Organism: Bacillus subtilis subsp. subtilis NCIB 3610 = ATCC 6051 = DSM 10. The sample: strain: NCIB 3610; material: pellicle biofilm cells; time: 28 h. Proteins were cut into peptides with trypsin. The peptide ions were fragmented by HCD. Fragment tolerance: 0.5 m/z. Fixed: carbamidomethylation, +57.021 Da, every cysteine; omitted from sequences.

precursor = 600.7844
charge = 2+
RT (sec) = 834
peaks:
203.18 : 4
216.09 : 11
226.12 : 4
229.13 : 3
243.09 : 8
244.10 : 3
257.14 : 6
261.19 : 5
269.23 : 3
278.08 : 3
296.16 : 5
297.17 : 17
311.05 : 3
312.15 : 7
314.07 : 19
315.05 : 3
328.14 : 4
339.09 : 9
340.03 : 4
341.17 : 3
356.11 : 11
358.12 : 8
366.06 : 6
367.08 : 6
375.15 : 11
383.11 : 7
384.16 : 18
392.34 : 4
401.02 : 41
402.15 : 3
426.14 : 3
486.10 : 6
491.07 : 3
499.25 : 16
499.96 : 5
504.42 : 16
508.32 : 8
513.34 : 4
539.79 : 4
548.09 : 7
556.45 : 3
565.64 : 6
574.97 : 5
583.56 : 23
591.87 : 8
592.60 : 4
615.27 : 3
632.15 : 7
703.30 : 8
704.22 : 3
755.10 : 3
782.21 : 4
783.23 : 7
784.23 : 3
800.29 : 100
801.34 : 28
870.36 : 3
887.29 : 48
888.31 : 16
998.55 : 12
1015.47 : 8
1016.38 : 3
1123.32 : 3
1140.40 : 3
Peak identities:
* 261.19 = y2
* 375.15 = y3
* 504.42 = y4
* 632.15 = y5
* 703.30 = y6
* 800.29 = y7
* 887.29 = y8
* 1015.47 = y9
* 508.32 = y9 2+
* 314.07 = b3
* 401.02 = b4
* 243.09 = y2-H2O
* 358.12 = y3-NH3
* 486.10 = y4-H2O
* 615.27 = y5-NH3
* 783.23 = y7-NH3
* 870.36 = y8-NH3
* 499.25 = y9-H2O 2+
* 296.16 = b3-H2O
* 297.17 = b3-NH3
* 383.11 = b4-H2O
* 384.16 = b4-NH3
* 402.15 = b4 13C
* 704.22 = y6 13C
* 784.23 = y7-NH3 13C
* 801.34 = y7 13C
* 888.31 = y8 13C
* 1016.38 = y9 13C
Possible sequences:
- ANQSPAQENNK [99%]
Formula: C47H77N17O20 | Bond coverage: 8 of 10 | From protein: Type II restriction enzyme BsuMI component YdiR (ydiR, O35025) | Location: 167-177 | Organism: Bacillus subtilis | Measured neutral mass: 1199.554 Da